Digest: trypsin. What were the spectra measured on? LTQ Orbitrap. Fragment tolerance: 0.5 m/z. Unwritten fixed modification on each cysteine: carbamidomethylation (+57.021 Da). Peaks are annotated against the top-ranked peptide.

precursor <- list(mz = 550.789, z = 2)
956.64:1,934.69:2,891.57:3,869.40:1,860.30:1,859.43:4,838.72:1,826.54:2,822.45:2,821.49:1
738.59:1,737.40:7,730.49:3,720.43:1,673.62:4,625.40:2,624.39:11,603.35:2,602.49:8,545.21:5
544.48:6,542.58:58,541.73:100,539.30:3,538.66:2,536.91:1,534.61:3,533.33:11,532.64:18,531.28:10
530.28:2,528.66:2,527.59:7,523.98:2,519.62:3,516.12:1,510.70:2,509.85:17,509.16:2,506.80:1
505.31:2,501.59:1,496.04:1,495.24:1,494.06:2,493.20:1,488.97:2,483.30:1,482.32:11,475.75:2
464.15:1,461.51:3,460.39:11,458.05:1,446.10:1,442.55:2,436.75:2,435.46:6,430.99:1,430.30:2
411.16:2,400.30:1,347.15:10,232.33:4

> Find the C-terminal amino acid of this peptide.
Arginine, i.e. R.

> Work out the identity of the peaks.
232.33 -> y2, 347.15 -> y3, 460.39 -> y4, 531.28 -> y5, 602.49 -> y6, 673.62 -> y7, 730.49 -> y8, 859.43 -> y9, 430.30 -> y9 2+, 411.16 -> b4-NH3, 482.32 -> b5-NH3, 624.39 -> b7-NH3, 737.40 -> b8-NH3, 541.73 -> precursor-H2O 2+, 461.51 -> y4 isotope, 483.30 -> b5-NH3 isotope, 603.35 -> y6 isotope, 625.40 -> b7-NH3 isotope, 738.59 -> b8-NH3 isotope, 860.30 -> y9 isotope

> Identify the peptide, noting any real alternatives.
QIEGAAAIDGR, confident